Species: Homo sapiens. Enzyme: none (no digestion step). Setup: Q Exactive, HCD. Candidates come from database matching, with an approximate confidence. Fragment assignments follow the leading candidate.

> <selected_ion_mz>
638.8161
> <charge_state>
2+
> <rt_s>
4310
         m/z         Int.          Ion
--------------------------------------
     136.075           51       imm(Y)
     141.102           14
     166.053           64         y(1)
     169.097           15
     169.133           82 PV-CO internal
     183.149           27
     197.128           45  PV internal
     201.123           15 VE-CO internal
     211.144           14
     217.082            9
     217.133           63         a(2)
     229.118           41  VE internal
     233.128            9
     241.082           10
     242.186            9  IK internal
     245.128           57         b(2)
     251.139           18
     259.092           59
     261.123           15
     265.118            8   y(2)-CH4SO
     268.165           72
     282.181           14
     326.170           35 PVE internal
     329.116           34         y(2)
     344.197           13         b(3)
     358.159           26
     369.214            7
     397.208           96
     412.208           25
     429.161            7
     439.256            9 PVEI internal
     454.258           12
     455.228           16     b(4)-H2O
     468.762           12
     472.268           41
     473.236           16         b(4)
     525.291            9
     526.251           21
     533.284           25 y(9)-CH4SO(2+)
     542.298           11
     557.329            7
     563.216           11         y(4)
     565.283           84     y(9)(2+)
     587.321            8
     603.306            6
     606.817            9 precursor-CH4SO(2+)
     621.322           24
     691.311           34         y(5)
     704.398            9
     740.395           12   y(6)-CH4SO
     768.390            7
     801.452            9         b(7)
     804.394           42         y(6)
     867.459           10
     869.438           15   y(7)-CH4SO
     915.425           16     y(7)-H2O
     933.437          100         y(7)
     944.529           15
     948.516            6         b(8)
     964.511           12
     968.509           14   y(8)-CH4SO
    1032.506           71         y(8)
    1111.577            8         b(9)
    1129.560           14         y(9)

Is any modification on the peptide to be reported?
Yes, namely oxidation on M10.

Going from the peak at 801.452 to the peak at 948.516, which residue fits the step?
Difference 147.064, in line with phenylalanine (F) (residue mass 147.068).

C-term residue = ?
Methionine, i.e. M.

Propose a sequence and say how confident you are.
* FPVEIKSFYM[Oxidation] (prob. 0.99)